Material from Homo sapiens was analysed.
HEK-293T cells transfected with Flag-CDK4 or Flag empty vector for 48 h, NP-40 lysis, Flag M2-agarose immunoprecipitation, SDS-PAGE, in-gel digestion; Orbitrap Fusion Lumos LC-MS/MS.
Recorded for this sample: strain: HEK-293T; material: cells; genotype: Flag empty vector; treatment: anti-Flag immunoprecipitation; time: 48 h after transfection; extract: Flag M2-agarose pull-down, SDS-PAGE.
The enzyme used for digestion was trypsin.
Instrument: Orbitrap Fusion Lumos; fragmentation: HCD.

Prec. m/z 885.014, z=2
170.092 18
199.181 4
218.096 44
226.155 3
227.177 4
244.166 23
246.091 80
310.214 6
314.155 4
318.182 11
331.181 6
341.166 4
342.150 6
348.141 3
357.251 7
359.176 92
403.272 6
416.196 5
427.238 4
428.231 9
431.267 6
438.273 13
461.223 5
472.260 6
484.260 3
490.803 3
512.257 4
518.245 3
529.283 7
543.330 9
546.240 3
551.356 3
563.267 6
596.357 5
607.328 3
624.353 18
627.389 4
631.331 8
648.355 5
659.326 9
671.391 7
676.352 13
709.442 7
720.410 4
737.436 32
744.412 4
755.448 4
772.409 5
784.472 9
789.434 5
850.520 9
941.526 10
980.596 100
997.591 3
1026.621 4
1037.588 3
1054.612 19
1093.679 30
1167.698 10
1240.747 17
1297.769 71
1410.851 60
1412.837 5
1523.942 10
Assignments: 244.17 -> y2 +PK, 357.25 -> y3 +L, 543.33 -> y4 +W, 671.39 -> y5 +Q, 784.47 -> y6 +L, 980.60 -> y8 +PV, 490.80 -> y8 2+, 1093.68 -> y9 +L, 1240.75 -> y10 +F, 1297.77 -> y11 +G, 1410.85 -> y12 +L, 1523.94 -> y13 +I, 246.09 -> b2 +NM, 359.18 -> b3 +I, 472.26 -> b4 +L, 529.28 -> b5 +G, 676.35 -> b6 +F, 789.43 -> b7 +L, 226.16 -> y2-H2O, 341.17 -> b3-H2O, 342.15 -> b3-NH3, 512.26 -> b5-NH3, 659.33 -> b6-NH3, 772.41 -> b7-NH3, 218.10 -> a2, 331.18 -> a3, 648.36 -> a6, 199.18 -> int IL-CO, 227.18 -> int IL, 310.21 -> int LPV, 318.18 -> int LGF, 428.23 -> int LQW, 431.27 -> int ILGF, 438.27 -> int PVLQ, 624.35 -> int PVLQW, 737.44 -> int PVLQWL
Call: NMILGFLPVLQWLPK, 0.99
Mods: none
Intensity explained: 82%
Cleavages seen: 11 of 14
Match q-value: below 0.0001